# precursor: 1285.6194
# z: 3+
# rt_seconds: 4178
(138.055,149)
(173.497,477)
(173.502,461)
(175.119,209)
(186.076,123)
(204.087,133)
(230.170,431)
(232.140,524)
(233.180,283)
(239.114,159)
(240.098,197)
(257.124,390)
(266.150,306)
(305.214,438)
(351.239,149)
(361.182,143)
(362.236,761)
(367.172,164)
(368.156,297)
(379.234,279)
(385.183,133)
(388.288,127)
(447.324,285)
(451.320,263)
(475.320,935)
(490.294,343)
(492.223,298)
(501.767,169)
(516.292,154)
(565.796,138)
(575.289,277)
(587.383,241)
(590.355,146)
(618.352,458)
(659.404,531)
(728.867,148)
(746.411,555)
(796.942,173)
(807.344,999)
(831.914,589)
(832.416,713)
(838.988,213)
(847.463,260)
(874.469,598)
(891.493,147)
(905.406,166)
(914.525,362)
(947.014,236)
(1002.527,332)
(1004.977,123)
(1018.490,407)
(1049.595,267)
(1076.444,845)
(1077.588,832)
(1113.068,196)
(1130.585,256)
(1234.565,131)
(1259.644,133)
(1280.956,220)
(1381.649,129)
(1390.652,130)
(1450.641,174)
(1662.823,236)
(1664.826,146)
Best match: [+304.2071]-GQQQQQQQQSLMESMQPGK[+304.2071]PGDWEMEGR
Match confidence: 99%
Modifications: a TMTpro tag on the N-terminus and a TMTpro tag on K19
Chemical formula: C148[13C]14H258N44[15N]4O54S3
Calculated mass: 3853.8431 Da
Mass error: -1.8 ppm
Explained intensity: 44%
Cleavages seen: 15 of 27
Neutral mass: 3853.836 Da
Stretches of unproven order: Q8-E13, S14-Q16, P17-K19, P20-D22, W23-E24
Assigned peaks:
y1 175.119
y2 232.140
intact tag 305.214
y3 361.182
b1 362.236
QQQ internal 385.183
b2 490.294
y4 492.223
PGK[+304.2071] internal 587.383
a3 590.355
b3 618.352
b4 746.411
y6 807.344
y12^2 831.914
y12^2 13C 832.416
b5 874.469
b6 1002.527
y15^2 1004.977
y9 1076.444
b7 1130.585
y12 1662.823

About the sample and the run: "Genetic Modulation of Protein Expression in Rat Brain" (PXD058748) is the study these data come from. The sample was prepared from Rattus norvegicus. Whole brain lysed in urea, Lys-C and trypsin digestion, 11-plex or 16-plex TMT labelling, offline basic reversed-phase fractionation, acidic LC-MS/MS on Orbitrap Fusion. Experimental condition: material: whole brain. The digest was prepared with trypsin. Fragmentation: HCD; instrument: Orbitrap Fusion.